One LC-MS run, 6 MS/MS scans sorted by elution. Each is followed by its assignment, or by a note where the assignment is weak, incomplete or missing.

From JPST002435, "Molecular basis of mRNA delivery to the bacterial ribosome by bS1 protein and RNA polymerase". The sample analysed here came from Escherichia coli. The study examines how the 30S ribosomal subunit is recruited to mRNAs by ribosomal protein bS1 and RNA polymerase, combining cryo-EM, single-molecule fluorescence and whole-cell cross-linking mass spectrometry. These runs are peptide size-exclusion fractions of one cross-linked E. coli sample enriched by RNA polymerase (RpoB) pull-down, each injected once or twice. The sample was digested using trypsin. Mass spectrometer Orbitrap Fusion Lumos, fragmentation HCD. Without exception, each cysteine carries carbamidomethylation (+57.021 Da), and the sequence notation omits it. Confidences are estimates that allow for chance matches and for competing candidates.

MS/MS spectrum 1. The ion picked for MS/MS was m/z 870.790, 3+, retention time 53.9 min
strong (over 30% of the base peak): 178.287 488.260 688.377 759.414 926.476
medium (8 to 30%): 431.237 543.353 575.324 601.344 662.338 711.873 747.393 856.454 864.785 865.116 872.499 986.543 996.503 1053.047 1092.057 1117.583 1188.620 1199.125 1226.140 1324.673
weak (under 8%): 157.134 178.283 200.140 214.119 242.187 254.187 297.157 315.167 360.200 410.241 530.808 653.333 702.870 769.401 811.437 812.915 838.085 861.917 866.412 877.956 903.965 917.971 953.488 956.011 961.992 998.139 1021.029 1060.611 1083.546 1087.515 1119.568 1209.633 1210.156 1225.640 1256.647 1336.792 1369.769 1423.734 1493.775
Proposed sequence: VNTIE(+14.02)ERPGGAANVAMNIASLGANAR (40%); or VNTIEE(+14.02)RPGGAANVAMNIASLGANAR (40%); or VNTIEER(+14.02)PGGAANVAMNIASLGANAR (5%)
The doubt is over which residue is modified.
Annotation (top candidate):
360.200: y3
431.237: y4
488.260: y5
601.344: y6
688.377: y7
759.414: y8
872.499: y9
986.543: y10
1117.583: y11
1188.620: y12
877.956: y19^2
956.011: y20^2
1092.057: y22^2
1199.125: y24^2
214.119: b2
315.167: b3
856.454: b7
1209.633: b12
662.338: b13^2
711.873: b14^2
1493.775: b15
747.393: b15^2
812.915: b16^2
926.476: b18^2
961.992: b19^2
1083.546: y22-NH3^2
297.157: b3-H2O
410.241: b4-H2O
653.333: b13-H2O^2
702.870: b14-H2O^2
917.971: b18-NH3^2
996.503: b20-H2O^2
1053.047: b21-H2O^2
864.785: p-H2O^3
865.116: p-NH3^3

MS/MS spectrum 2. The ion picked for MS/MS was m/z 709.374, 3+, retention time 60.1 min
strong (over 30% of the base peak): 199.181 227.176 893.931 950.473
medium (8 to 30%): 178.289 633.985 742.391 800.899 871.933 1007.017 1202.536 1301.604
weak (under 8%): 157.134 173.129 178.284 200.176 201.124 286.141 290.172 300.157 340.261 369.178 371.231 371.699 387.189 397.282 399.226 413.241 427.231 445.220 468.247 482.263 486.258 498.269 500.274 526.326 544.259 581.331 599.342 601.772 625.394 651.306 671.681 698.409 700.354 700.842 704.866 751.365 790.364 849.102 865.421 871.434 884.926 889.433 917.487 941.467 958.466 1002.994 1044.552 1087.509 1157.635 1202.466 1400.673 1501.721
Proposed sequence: ILIGEVTVVDESEPFAHE(+14.02)K (90%)
Matched intensity: 85%; Backbone bonds with an ion: 16 of 18
Annotation:
290.172: y2
427.231: y3
498.269: y4
742.391: y6
371.699: y6^2
871.434: y7
958.466: y8
1087.509: y9
544.259: y9^2
1202.536: y10
601.772: y10^2
1301.604: y11
651.306: y11^2
1400.673: y12
700.842: y12^2
1501.721: y13
751.365: y13^2
800.899: y14^2
865.421: y15^2
893.931: y16^2
950.473: y17^2
633.985: y17^3
1007.017: y18^2
671.681: y18^3
227.176: b2
340.261: b3
397.282: b4
526.326: b5
625.394: b6
884.926: y16-H2O^2
941.467: y17-H2O^2
199.181: a2
173.129: int(VT-CO)
201.124: int(VT)
286.141: int(GEV)
300.157: int(IGE)
387.189: int(GEVT)
399.226: int(IGEV)
413.241: int(LIGE)

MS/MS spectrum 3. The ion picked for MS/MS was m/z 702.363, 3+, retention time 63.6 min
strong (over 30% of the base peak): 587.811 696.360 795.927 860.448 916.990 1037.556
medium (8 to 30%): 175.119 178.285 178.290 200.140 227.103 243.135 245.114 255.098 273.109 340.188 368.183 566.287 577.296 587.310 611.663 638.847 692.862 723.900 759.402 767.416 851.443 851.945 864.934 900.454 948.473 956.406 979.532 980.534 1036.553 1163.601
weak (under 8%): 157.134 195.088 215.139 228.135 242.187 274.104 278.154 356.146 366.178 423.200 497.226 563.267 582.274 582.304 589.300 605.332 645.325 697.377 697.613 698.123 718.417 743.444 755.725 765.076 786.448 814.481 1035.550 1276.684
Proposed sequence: EE(+14.02)IEGSGILSKDDIIDVMK (45%); or E(+14.02)EIEGSGILSKDDIIDVMK (45%)
The doubt is over which residue is modified.
Annotation (top candidate):
278.154: y2
605.332: y5
718.417: y6
948.473: y8
1163.601: y10
582.304: y10^2
1276.684: y11
638.847: y11^2
723.900: y13^2
767.416: y14^2
795.927: y15^2
860.448: y16^2
916.990: y17^2
611.663: y17^3
273.109: b2
864.934: b16^2
851.443: y16-H2O^2
255.098: b2-H2O
368.183: b3-H2O
497.226: b4-H2O
245.114: a2
696.360: p-H2O^3
215.139: int(IE-CO)
243.135: int(IE)
274.104: int(EGS)
851.945: y16-H2O^2 M+1

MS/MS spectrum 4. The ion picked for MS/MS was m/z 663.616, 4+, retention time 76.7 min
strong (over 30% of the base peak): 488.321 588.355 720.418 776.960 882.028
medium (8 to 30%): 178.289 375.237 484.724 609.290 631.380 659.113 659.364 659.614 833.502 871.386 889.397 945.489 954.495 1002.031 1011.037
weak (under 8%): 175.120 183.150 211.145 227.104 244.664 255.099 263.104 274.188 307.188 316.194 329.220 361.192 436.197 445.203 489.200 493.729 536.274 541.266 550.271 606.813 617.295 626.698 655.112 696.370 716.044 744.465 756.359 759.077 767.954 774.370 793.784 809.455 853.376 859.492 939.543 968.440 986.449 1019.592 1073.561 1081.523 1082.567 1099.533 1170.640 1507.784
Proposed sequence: E(+14.02)EKPEFDPILLRPVDDLE(+14.02)LTVR (40%); or EE(+14.02)KPEFDPILLRPVDDLE(+14.02)LTVR (40%); or EEKPE(+14.02)FDPILLRPVDDLE(+14.02)LTVR (5%)
The doubt is over which residue is modified.
Annotation (top candidate):
175.120: y1
274.188: y2
375.237: y3
488.321: y4
244.664: y4^2
631.380: y5
316.194: y5^2
744.465: y6
859.492: y7
1170.640: y10
720.418: y12^2
776.960: y13^2
833.502: y14^2
882.028: y15^2
588.355: y15^3
939.543: y16^2
626.698: y16^3
793.784: y20^3
774.370: b6
889.397: b7
445.203: b7^2
986.449: b8
493.729: b8^2
1099.533: b9
550.271: b9^2
606.813: b10^2
954.495: b16^2
1011.037: b17^2
1082.567: b18^2
307.188: y5-H2O^2
767.954: y13-H2O^2
255.099: b2-H2O
609.290: b5-H2O
756.359: b6-H2O
871.386: b7-H2O
436.197: b7-H2O^2
968.440: b8-H2O
484.724: b8-H2O^2
1081.523: b9-H2O
541.266: b9-H2O^2
945.489: b16-H2O^2
1002.031: b17-H2O^2
1073.561: b18-H2O^2
659.113: p-H2O^4
659.364: p-NH3^4
183.150: int(PI-CO)
211.145: int(PI)
227.104: int(PE)
263.104: int(FD)
489.200: int(PEFD)
659.614: p-NH3^4 M+1

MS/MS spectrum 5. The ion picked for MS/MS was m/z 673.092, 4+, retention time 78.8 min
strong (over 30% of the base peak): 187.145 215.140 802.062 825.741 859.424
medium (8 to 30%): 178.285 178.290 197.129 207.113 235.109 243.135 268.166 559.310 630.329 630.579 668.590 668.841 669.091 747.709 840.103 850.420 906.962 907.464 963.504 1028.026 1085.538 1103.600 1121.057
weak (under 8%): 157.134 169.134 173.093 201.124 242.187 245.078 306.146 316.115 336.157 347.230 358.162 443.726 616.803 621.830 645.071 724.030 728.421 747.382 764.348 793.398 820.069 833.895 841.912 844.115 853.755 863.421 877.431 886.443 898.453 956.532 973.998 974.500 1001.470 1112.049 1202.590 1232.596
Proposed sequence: ITAYADELLNDLDKLDHW(+3.99)PDTVK (90%)
Matched intensity: 80%; Backbone bonds with an ion: 15 of 22
Annotation:
347.230: y3
559.310: y5
886.443: y7
443.726: y7^2
1001.470: y8
621.830: y10^2
793.398: y13^2
850.420: y14^2
906.962: y15^2
963.504: y16^2
1028.026: y17^2
1085.538: y18^2
724.030: y18^3
1121.057: y19^2
747.709: y19^3
1202.590: y20^2
802.062: y20^3
825.741: y21^3
859.424: y22^3
215.140: b2
764.348: b7
877.431: b8
841.912: y14-NH3^2
898.453: y15-NH3^2
1112.049: y19-H2O^2
197.129: b2-H2O
268.166: b3-H2O
187.145: a2
668.590: p-H2O^4
668.841: p-NH3^4
173.093: int(TA)
201.124: int(TV)
207.113: int(AY-CO)
235.109: int(AY)
242.187: int(KL)
243.135: int(EL)
245.078: int(DE)
306.146: int(AYA)
316.115: int(ADE)
336.157: int(TAY)
358.162: int(DEL)
669.091: p-NH3^4 M+1
907.464: y15^2 M+1

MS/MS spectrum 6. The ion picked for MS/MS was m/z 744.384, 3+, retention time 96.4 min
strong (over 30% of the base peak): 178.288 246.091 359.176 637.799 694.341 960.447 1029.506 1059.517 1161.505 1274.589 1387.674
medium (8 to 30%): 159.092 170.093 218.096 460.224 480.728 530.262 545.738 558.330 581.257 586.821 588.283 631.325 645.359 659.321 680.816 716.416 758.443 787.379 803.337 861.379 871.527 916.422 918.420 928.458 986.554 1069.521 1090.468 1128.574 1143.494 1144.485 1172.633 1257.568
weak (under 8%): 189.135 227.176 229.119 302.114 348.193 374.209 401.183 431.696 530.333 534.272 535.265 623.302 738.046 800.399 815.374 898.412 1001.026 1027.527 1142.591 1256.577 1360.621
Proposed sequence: M(+15.99)VEREEAVVWDILDEVIR(+14.02) (45%); or M(+15.99)VEREEAVVWDILDE(+14.02)VIR (40%)
The doubt is over which residue is modified.
Annotation (top candidate):
189.135: y1
530.333: y4
645.359: y5
758.443: y6
871.527: y7
986.554: y8
1172.633: y9
586.821: y9^2
861.379: b7
960.447: b8
480.728: b8^2
1059.517: b9
530.262: b9^2
623.302: b10^2
1360.621: b11
680.816: b11^2
401.183: int(VWD)
159.092: imm(W)